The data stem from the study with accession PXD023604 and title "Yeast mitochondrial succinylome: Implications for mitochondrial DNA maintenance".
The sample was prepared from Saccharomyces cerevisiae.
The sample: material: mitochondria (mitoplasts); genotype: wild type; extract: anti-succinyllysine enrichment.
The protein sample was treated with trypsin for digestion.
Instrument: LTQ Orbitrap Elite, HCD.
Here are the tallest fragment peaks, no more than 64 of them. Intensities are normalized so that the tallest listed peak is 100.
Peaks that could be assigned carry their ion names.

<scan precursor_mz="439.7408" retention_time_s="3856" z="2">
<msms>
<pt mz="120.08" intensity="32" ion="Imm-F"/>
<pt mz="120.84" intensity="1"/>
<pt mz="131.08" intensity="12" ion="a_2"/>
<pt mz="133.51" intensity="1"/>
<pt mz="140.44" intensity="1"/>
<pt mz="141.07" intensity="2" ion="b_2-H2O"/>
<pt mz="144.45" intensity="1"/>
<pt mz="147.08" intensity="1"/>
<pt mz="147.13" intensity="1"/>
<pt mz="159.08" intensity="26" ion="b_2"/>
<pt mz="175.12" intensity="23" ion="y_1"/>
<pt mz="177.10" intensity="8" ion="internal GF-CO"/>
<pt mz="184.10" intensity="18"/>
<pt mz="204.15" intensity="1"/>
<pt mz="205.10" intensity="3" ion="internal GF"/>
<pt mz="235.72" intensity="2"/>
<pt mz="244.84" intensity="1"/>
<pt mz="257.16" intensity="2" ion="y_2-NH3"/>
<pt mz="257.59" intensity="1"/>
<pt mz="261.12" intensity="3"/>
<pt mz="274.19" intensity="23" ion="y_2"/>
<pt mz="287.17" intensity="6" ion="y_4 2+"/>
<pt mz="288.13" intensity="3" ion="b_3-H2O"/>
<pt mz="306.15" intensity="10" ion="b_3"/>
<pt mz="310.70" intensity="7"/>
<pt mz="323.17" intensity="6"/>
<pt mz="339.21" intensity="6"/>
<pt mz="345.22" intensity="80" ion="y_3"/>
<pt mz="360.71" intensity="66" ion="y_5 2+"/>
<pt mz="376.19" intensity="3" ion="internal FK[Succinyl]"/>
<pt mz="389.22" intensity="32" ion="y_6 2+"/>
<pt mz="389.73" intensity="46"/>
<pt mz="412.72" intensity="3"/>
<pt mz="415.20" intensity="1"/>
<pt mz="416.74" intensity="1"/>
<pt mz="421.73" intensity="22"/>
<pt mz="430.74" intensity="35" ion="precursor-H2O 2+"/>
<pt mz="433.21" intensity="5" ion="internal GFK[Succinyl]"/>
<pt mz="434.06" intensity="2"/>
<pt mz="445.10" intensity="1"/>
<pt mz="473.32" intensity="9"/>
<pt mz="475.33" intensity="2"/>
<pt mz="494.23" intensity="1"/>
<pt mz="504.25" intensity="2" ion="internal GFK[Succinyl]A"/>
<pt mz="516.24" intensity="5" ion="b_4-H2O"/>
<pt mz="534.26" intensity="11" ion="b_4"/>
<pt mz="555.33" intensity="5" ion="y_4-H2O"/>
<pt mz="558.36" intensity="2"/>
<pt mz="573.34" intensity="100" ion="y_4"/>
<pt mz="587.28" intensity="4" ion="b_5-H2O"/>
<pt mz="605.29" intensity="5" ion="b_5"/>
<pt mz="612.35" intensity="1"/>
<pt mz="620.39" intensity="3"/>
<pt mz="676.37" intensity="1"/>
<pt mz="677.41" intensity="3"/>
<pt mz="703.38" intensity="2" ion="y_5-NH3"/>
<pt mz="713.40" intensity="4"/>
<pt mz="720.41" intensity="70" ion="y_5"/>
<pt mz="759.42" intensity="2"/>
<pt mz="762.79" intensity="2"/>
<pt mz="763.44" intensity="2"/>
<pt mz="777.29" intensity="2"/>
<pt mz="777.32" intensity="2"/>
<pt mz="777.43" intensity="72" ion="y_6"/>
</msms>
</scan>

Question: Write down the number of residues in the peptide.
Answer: 7 residues in total.

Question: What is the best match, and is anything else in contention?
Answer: {"TGFK[Succinyl]AVR": 0.99}

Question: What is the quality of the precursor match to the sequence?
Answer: Theoretical m/z = 439.7402, thus error = +1.5 ppm.

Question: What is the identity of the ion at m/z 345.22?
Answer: The ion y_3 gives the peak at m/z 345.22; it corresponds to the last 3 residues (AVR), charge 1+.